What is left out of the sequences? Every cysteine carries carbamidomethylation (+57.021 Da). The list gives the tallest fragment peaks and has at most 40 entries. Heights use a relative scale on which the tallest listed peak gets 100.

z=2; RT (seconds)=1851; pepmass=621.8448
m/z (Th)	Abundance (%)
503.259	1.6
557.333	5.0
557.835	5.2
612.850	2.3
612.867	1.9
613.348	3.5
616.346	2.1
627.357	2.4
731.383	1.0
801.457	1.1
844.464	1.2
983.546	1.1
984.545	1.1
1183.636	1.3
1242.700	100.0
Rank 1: EIRLDIAQER (90%)
Explained intensity: 97% | Backbone bonds with an ion: 5 of 9 | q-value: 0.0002 | Measured neutral mass: 1241.675 Da | Order not fixed by the main ion series: I2-R3, A7-R10
Peak labels:
p	1242.700
y9++ isotope	557.835
y9++	557.333
p-NH3++	613.348
b5	627.357
p-H2O++	612.850
y5	616.346
y4	503.259
y7	844.464
y8-NH3 isotope	984.545
y8-NH3	983.546
y6	731.383

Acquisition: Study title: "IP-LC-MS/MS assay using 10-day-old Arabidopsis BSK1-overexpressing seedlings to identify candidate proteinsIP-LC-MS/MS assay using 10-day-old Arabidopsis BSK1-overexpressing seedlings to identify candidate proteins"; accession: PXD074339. The sample analysed here came from Arabidopsis thaliana. The study seeks proteins that interact with the kinase BSK1 in Arabidopsis. Experimental condition: material: seedlings; time: 10 days; extract: anti-GFP immunoprecipitation. Protease: trypsin. How were the spectra acquired? On timsTOF Pro, using CID.